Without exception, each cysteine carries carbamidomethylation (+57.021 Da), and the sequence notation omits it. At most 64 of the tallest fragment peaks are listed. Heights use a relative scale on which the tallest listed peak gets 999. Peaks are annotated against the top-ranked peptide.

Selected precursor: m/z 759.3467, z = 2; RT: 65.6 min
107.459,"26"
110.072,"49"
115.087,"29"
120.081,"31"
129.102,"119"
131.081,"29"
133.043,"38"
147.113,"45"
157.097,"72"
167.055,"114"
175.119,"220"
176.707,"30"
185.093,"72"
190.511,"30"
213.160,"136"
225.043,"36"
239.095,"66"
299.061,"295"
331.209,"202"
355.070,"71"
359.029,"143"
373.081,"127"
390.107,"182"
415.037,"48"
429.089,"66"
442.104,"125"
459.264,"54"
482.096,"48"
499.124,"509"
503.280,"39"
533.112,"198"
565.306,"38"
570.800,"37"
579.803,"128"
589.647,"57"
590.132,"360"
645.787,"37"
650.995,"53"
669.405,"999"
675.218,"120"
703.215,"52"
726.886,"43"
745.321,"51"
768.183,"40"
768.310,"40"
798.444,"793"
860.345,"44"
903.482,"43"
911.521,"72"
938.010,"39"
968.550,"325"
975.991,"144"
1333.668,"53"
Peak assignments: y1 +R = 175.119, y3 +GV = 331.209, y4 +Q = 459.264, y6 +PI = 669.405, y7 +E = 798.444, y8 +I = 911.521, y9 +G = 968.550, b3 +CDN = 390.107, b3-NH3 = 373.081, b4-NH3 = 533.112, b5-NH3 = 590.132, b6-NH3 = 703.215, a1 = 133.043, int GV-CO = 129.102, int GV = 157.097
Call: CDNCGIEPIQGVR
Probability correct: 99%
Mods: only the fixed ones
Elemental formula: C60H100N20O22S2
Monoisotopic mass: 1516.6762 Da
Share of listed intensity explained: 56%
Bonds covered: 8 of 12
Taxon: Homo sapiens

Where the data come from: The sample is from Homo sapiens. The sample: strain: U2OS; treatment: hydroxyurea; time: 2 h; extract: His10-SUMO-2 conjugate purification (denaturing). Proteolytic enzyme: trypsin. Fragmentation used: HCD.